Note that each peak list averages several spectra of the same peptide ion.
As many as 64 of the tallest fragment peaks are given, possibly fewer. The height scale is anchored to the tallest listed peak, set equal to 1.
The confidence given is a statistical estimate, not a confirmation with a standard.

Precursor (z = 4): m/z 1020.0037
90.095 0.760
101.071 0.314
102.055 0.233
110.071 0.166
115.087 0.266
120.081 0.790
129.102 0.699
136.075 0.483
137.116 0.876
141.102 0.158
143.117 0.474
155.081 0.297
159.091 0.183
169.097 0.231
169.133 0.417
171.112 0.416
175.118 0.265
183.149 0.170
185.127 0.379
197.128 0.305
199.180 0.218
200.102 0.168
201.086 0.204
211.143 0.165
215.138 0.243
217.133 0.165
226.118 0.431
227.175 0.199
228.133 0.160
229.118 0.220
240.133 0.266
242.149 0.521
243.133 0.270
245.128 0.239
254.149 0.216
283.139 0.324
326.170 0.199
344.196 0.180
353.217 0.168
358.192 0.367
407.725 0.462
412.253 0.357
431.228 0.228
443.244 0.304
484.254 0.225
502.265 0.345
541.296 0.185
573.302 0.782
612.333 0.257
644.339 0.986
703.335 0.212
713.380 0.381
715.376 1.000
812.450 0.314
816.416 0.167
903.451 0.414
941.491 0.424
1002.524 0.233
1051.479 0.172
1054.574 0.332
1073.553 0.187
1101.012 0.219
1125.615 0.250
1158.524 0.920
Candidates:
1. GITQVSQAISEM[Oxidation]DKVTQQN[Deamidated]ASLVEEASAAAVSLEEQAAR: 0.60
Fragment ions:
175.118 y1
703.335 y6
816.416 y7
903.451 y8
1002.524 y9
1073.553 y10
171.112 b2
254.149 b3-H2O
143.117 a2
101.071 imm. Q
102.055 imm. E

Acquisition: The sample under study is from Escherichia coli. Fragmentation was done with HCD.